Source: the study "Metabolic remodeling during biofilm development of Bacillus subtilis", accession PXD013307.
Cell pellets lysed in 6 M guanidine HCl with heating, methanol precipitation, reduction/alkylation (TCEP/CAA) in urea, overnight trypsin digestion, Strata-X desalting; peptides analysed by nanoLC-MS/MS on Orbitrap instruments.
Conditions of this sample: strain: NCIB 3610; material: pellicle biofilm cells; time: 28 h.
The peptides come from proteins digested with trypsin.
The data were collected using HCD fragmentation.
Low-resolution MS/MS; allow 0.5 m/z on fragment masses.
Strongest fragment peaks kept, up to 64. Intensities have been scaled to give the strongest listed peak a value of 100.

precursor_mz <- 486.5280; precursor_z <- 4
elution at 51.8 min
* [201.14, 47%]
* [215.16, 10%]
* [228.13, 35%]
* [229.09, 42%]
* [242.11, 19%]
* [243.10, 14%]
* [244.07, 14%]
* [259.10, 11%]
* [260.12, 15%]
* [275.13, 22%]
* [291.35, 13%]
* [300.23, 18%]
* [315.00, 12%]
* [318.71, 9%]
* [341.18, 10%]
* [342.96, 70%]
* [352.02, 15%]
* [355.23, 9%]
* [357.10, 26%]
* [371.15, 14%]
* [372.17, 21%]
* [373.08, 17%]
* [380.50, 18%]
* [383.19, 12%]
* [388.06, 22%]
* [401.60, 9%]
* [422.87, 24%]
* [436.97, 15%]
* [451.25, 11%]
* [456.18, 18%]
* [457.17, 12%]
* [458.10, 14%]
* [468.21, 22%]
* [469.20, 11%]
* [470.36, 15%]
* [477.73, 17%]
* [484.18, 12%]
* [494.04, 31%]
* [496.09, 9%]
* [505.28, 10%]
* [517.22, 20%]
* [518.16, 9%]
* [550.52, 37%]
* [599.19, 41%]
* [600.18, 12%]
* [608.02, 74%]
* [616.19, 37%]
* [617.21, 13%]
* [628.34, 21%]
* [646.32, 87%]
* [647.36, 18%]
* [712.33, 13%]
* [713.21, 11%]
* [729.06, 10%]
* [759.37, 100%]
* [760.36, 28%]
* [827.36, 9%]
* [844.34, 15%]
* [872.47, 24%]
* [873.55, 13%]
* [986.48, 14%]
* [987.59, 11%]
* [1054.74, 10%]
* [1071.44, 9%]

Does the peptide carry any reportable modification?
No modifications to list.

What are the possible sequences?
1. MKLDQIDLNIIEELKK (99%)

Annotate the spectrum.
259.10 (y4^2), 260.12 (b2), 275.13 (y2), 371.15 (y3-17), 422.87 (b7^2), 494.04 (y8^2), 517.22 (y4), 518.16 (y4 M+1), 550.52 (y9^2), 608.02 (y10^2), 616.19 (b5), 617.21 (b5 M+1), 628.34 (y5-18), 646.32 (y5), 647.36 (y5 M+1), 712.33 (b6-17), 759.37 (y6), 760.36 (y6 M+1), 827.36 (b7-17), 844.34 (b7), 872.47 (y7), 873.55 (y7 M+1), 986.48 (y8), 987.59 (y8 M+1), 1071.44 (b9)

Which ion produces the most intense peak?
It is y6 at m/z 759.37: the last 6 residues (IEELKK), charge 1+.

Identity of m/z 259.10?
Ion y4^2 is the peak at m/z 259.10: the last 4 residues (ELKK), charge 2+.

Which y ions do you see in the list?
y2, y4, y5, y6, y7, y8, y9 and y10.

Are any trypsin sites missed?
Cleavage did not occur after K2 and K15; the total is 2.